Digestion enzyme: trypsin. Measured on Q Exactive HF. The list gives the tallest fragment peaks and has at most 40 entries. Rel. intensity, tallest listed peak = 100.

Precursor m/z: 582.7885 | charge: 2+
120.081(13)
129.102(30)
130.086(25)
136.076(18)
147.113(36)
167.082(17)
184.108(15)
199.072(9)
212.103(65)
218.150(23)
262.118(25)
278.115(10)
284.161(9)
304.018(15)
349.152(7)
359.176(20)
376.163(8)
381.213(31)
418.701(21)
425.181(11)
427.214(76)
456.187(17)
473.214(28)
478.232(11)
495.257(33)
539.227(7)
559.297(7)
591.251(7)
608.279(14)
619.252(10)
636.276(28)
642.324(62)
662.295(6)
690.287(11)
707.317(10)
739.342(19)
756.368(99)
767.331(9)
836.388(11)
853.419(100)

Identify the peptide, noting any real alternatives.
(-17.03)-QSIPNFNYAK
Posterior probability: 99%

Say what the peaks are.
- Imm-F, 120.081
- y1-H2O, 129.102
- y1-NH3, 130.086
- Imm-Y, 136.076
- y1, 147.113
- int. PN-CO, 184.108
- b2, 199.072
- int. PN, 212.103
- y2, 218.150
- int. NF, 262.118
- int. NY, 278.115
- a3, 284.161
- int. NYA, 349.152
- int. NFN, 376.163
- y3, 381.213
- y7-NH3^2+, 418.701
- int. FNY, 425.181
- y7^2+, 427.214
- int. PNFN, 473.214
- y4-NH3, 478.232
- y4, 495.257
- int. NFNY, 539.227
- int. PNFNY, 636.276
- y5, 642.324
- int. PNFNYA, 707.317
- y6-NH3, 739.342
- y6, 756.368
- b7-NH3, 767.331
- y7-NH3, 836.388
- y7, 853.419

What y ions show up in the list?
y1, y2, y3, y4, y5, y6 and y7.

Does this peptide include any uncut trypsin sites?
It has none.

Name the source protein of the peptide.
PPIC-type PPIASE domain protein (HCCG_01073, A0ABN0BAC2), residues 62 to 71; the same sequence is also encoded elsewhere (other genes: 1).